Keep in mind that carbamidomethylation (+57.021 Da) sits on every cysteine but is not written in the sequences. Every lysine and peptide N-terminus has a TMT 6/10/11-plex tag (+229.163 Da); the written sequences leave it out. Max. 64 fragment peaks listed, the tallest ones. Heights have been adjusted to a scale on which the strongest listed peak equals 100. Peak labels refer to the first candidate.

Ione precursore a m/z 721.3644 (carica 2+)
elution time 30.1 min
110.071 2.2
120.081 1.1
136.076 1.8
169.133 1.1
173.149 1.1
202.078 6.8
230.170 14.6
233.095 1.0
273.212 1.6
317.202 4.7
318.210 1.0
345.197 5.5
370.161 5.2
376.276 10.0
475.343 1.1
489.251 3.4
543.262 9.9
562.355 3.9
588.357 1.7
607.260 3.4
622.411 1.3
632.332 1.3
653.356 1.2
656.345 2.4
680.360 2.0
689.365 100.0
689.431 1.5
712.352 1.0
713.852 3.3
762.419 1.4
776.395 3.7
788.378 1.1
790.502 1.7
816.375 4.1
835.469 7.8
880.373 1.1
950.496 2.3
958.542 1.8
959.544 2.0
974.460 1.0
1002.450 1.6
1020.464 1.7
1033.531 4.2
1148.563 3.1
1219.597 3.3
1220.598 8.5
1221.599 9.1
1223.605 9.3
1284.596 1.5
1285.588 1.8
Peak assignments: tag ion 230.170, a_1 317.202, b_1 345.197, y_1 376.276, b_3-CH4SO 543.262, y_2 562.355, b_3 607.260, b_4-CH4SO 656.345, p-CH4SO^2+ 689.365, p-H2O^2+ 712.352, b_5-CH4SO 816.375, y_4 835.469, b_5 880.373, y_5 950.496, b_6-CH4SO 1002.450, y_6-CH4SO 1033.531
Candidate peptides:
- DM[+15.9949]DLCWK [90%]
Mods: oxidation on M2
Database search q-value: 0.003
Observed mass: 1440.714 Da
Residues the ladder does not order: L4-C5

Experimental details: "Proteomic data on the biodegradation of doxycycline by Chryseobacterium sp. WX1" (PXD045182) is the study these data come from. This one is from Chryseobacterium sp. P567. Recorded for this sample: strain: WX1; material: cells; time: 24 h; medium: doxycycline degradation medium. Protease used: trypsin. MS instrument: Orbitrap Exploris 480 | fragmentation: HCD.